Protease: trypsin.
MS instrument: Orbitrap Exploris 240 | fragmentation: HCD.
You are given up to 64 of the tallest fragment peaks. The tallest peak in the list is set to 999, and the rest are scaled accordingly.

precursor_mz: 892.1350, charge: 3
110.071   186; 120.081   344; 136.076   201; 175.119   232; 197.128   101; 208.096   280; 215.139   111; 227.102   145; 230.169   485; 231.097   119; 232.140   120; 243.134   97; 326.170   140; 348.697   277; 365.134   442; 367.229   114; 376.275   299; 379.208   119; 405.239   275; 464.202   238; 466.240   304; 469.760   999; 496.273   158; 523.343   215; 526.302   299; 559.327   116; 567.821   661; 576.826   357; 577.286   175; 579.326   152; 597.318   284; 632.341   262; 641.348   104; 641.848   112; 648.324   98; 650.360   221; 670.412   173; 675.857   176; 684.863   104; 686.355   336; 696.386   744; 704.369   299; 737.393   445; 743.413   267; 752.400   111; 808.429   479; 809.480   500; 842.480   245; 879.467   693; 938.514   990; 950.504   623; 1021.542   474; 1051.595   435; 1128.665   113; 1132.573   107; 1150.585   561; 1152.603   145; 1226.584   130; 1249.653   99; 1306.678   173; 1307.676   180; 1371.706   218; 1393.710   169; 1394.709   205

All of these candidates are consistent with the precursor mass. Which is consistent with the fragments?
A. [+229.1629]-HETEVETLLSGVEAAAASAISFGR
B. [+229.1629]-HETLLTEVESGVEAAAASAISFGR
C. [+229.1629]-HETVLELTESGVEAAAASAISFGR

C, [+229.1629]-HETVLELTESGVEAAAASAISFGR. b and y ion matches: 20 for A, 21 for B and 28 for C.

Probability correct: 0.99
Identified fragments: 110.071 immonium H | 120.081 immonium F | 175.119 y1 | 197.128 internal LT-18 | 215.139 internal LT | 230.169 whole tag | 231.097 internal ET | 232.140 y2 | 243.134 internal LE | 348.697 b4^2+ | 367.229 b1 | 379.208 y3 | 405.239 b5^2+ | 466.240 y4 | 469.760 b6^2+ | 496.273 b2 | 526.302 b7^2+ | 567.821 b8-18^2+ | 576.826 b8^2+ | 579.326 y5 | 597.318 b3 | 641.348 b9^2+ | 641.848 b9^2+ isotope | 650.360 y6 | 675.857 b10-18^2+ | 684.863 b10^2+ | 696.386 b4 | 704.369 b11-18^2+ | 737.393 y7 | 808.429 y8 | 879.467 y9 | 938.514 b6 | 950.504 y10 | 1021.542 y11 | 1051.595 b7 | 1132.573 y12-18 | 1150.585 y12 | 1249.653 y13 | 1306.678 y14 | 1307.676 y14 isotope | 1393.710 y15 | 1394.709 y15 isotope